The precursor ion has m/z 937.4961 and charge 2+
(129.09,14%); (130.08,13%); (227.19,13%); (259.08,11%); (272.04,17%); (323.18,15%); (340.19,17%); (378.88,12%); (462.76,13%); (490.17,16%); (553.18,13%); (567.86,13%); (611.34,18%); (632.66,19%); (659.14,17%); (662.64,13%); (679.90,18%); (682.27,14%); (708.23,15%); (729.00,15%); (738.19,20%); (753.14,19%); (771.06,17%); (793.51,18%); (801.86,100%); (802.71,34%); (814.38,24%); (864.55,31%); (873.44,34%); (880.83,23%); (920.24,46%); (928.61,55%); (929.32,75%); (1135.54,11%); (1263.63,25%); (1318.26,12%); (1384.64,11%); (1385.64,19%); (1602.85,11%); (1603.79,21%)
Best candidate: LGTPEISSADRKELETK (0.90)
Modifications: none; Calculated mass: 1872.9793 Da; Precursor error: -0.9 ppm; Cleavages seen: 5 of 16; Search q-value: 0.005; Measured neutral mass: 1872.978 Da; Order taken from the database: G2-T3, P4-I6, S7-E13, L14-T16
Matched peaks: 490.17 is y4 | 1263.63 is y11 | 632.66 is y11++ | 1602.85 is y14 | 801.86 is y14++ | 880.83 is y16++ | 272.04 is b3 | 611.34 is b6 | 1384.64 is b13 | 864.55 is b16++ | 129.09 is y1-H2O | 679.90 is y12-H2O++ | 928.61 is precursor-H2O++ | 929.32 is precursor-NH3++

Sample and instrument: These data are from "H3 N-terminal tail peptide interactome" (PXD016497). Organism: Xenopus laevis. The sample: material: egg extract; extract: biotinylated H3.3 N-terminal tail peptide pull-down, streptavidin beads. Protein digestion was performed with trypsin. Mass spectrometer: Orbitrap Fusion. Fragmentation method: HCD. Low-resolution MS/MS; allow 0.5 m/z on fragment masses.